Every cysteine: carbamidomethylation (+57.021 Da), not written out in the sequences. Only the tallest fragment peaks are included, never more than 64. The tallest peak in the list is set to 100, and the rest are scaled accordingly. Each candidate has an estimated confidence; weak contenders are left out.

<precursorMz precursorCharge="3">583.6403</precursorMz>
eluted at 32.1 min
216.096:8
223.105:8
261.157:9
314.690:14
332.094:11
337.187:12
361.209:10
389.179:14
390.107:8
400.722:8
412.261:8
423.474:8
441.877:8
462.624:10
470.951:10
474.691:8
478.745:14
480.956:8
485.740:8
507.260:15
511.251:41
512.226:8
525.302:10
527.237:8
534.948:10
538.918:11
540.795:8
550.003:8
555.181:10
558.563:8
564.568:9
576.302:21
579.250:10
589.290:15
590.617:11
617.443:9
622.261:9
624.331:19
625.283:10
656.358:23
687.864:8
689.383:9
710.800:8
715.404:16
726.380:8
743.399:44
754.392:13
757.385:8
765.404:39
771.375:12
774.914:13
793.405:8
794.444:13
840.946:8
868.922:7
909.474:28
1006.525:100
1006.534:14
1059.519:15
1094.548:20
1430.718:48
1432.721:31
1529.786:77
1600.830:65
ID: AEDKVLSPN[+0.9840]GIISYNK (prob. 0.99)
Modifications: deamidation on N9; Molecular formula: C77H125N19O27; Mass error: -0.1 ppm; Matched intensity: 30%; Protein: Zinc metalloprotease (CCNA_02914, A0A0H3CAA6); Organism: Caulobacter vibrioides; Order not shown by the fragments: A1-E2, D3-L6, G10-I11, S13-Y14, N15-K16
Peak identities:
216.096:8 [?]
223.105:8 [?]
261.157:9 [y_2]
314.690:14 [?]
332.094:11 [?]
337.187:12 [?]
361.209:10 [?]
389.179:14 [?]
390.107:8 [?]
400.722:8 [?]
412.261:8 [?]
423.474:8 [?]
441.877:8 [?]
462.624:10 [?]
470.951:10 [?]
474.691:8 [?]
478.745:14 [?]
480.956:8 [?]
485.740:8 [?]
507.260:15 [?]
511.251:41 [y_4]
512.226:8 [?]
525.302:10 [?]
527.237:8 [?]
534.948:10 [?]
538.918:11 [?]
540.795:8 [?]
550.003:8 [?]
555.181:10 [?]
558.563:8 [?]
564.568:9 [?]
576.302:21 [?]
579.250:10 [?]
589.290:15 [?]
590.617:11 [?]
617.443:9 [?]
622.261:9 [?]
624.331:19 [y_5]
625.283:10 [?]
656.358:23 [b_6]
687.864:8 [?]
689.383:9 [?]
710.800:8 [?]
715.404:16 [a_7]
726.380:8 [b_7-17]
743.399:44 [b_7]
754.392:13 [?]
757.385:8 [?]
765.404:39 [?]
771.375:12 [?]
774.914:13 [y_14^2]
793.405:8 [b_15-17^2]
794.444:13 [y_7]
840.946:8 [?]
868.922:7 [?]
909.474:28 [y_8]
1006.525:100 [y_9]
1006.534:14 [?]
1059.519:15 [?]
1094.548:20 [?]
1430.718:48 [?]
1432.721:31 [?]
1529.786:77 [?]
1600.830:65 [?]

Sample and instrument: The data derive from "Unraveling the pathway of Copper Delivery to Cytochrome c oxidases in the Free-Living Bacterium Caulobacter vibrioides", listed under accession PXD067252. The sample analysed here came from Caulobacter vibrioides NA1000. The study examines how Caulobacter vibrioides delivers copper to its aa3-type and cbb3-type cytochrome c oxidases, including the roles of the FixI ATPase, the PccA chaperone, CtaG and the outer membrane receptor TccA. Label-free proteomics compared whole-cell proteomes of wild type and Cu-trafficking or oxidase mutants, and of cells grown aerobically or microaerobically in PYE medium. Sample details: strain: NA1000; material: whole cells. Proteolytic enzyme: trypsin. The peptides were measured on timsTOF Pro.